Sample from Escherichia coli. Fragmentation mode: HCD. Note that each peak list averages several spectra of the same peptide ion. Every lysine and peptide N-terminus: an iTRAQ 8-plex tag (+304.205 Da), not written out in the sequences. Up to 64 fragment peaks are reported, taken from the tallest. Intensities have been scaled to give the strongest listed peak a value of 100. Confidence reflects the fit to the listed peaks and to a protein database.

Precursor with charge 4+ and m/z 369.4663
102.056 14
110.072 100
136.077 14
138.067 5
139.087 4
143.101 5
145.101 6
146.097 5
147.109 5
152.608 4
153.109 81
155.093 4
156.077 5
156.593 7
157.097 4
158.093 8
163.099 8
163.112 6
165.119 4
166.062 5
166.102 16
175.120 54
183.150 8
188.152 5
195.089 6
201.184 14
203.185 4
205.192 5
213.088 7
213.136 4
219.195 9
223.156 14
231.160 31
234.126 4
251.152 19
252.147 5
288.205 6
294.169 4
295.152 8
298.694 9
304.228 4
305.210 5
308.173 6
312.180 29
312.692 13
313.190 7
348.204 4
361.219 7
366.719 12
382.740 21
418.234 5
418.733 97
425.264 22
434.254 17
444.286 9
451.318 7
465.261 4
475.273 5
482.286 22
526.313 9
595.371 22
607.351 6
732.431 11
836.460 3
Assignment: RYPDLTLHR, 0.99
Formula: C59[13C]7H107N20[15N]O17
Intensity explained: 57%
Cleavages seen: 8 of 8
Species: Escherichia coli
Residues whose order the peaks leave open: none
Interpreted peaks: Imm-H 110.072 | b4^2+ 418.733 | y1 175.120 | b1^2+ 231.160 | y2 312.180 | y3 425.264 | LH internal 251.152 | b8^3+ 434.254 | LH-CO internal 223.156 | Imm-Y 136.077 | b2^2+ 312.692 | y4 526.313 | y1-NH3 158.093 | y2-NH3 295.152 | y2^2+ 156.593 | PD internal 213.088 | b3^2+ 361.219 | b2^2+ M+1 313.190 | b2-NH3 607.351 | b5^2+ 475.273 | y6^3+ 252.147 | whole tag 305.210 | y2-H2O 294.169 | y3^2+ 213.136 | y2^2+ M+1 157.097 | b4 836.460